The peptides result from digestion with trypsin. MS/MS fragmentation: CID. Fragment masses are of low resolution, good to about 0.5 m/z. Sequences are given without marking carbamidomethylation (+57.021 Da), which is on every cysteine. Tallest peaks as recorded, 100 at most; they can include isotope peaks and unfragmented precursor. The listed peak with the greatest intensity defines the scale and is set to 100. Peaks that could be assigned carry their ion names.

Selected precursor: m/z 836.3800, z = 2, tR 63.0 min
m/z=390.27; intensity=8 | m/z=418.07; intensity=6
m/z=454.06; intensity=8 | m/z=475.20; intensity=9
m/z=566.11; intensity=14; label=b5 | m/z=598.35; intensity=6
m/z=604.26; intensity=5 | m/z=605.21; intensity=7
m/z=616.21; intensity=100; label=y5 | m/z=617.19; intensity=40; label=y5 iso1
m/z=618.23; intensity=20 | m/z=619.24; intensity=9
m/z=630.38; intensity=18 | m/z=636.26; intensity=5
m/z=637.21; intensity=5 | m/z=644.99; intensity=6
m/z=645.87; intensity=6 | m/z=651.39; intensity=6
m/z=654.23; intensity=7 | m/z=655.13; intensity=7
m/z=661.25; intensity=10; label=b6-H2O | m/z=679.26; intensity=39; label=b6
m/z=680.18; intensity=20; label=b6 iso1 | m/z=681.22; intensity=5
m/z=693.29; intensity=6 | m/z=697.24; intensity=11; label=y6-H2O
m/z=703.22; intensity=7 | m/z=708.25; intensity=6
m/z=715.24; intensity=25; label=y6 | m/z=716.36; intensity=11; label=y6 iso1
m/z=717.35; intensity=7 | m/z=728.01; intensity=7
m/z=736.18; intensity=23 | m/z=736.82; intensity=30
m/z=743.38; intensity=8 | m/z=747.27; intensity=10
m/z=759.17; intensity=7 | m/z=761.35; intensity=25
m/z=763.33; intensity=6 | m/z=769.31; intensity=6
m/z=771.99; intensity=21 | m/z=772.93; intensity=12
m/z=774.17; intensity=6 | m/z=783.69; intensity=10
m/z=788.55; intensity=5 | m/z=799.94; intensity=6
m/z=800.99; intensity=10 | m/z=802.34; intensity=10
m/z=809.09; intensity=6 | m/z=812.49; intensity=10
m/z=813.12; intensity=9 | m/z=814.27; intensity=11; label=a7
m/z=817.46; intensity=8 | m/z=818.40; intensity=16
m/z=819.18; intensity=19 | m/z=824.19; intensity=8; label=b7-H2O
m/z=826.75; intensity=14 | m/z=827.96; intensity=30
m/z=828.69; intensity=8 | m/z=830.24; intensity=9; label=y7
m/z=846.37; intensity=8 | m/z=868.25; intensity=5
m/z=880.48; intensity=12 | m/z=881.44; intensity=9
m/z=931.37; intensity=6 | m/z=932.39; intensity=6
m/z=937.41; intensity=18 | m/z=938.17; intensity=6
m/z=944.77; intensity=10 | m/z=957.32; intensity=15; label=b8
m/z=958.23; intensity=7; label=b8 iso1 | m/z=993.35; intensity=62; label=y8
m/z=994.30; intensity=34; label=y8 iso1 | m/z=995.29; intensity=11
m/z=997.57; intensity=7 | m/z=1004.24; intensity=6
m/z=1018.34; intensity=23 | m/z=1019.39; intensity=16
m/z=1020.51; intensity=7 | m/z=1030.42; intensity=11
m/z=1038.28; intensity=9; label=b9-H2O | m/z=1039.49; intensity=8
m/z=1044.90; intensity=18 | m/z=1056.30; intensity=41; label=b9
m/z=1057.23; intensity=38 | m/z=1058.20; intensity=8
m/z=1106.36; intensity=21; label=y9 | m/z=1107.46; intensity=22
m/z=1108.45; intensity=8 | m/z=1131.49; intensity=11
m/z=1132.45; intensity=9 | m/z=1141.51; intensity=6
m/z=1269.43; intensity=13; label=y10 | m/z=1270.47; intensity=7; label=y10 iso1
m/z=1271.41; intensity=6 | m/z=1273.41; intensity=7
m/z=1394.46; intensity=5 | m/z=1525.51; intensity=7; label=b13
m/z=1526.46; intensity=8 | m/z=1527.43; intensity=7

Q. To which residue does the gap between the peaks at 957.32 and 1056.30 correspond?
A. Observed 98.98, residue mass 99.07, matched to valine (V).

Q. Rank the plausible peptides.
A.
#1 DSAEYIYDVPEGWK 0.99

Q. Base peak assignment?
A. The peak at m/z 616.21 belongs to y5, i.e. the last 5 residues (PEGWK), charge 1+.

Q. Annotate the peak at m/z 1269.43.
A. The ion y10 accounts for m/z 1269.43: the last 10 residues (YIYDVPEGWK), charge 1+.